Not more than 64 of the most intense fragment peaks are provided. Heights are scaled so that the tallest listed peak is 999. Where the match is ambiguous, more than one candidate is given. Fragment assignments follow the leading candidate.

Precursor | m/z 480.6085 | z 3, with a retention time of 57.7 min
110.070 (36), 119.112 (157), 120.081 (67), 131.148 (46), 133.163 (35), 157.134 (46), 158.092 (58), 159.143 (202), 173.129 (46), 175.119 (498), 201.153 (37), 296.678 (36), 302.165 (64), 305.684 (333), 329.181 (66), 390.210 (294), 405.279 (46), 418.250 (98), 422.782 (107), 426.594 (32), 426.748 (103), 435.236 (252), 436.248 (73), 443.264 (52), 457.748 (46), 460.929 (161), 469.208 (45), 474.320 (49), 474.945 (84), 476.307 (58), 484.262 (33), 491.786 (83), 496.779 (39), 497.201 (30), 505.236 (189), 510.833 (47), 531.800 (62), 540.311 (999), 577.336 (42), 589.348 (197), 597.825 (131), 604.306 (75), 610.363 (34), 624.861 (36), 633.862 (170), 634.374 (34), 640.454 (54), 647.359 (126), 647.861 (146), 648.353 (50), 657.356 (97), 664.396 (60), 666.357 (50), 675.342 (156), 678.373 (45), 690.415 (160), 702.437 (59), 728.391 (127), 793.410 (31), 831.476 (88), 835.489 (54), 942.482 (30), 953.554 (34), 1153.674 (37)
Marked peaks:
119.112  a1
120.081  immonium F
158.092  y1-NH3
175.119  y1
390.210  y3
405.279  int(PFK[Dimethyl:2H(4)])
418.250  y7++
491.786  y8++
505.236  y4
531.800  y9-NH3++
540.311  y9++
597.825  y10++
604.306  y5
647.359  y11++
647.861  y11++ iso1
675.342  y6
690.415  int(PFK[Dimethyl:2H(4)]AVD)
835.489  y7
Likeliest peptide: [Dimethyl:2H(4)]-NVDPFK[Dimethyl:2H(4)]AVDTNR
Posterior probability: 90%
Monoisotopic mass: 1438.8020 Da
Share of listed intensity explained: 50%
Protein: Plexin domain-containing protein 2 (Plxdc2, Q9DC11)
Protein positions: 68-79
Protein's organism: Mus musculus

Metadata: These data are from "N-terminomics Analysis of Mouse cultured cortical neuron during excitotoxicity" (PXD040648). This one is from Mus musculus. Conditions of this sample: strain: C57BL/6; material: primary cortical neurons (embryonic, 7 days in vitro); medium: neurobasal medium with B27; extract: N-terminal peptide enrichment (TAILS); fraction: fraction 2. The protease here was trypsin. Acquisition: HCD on LTQ Orbitrap.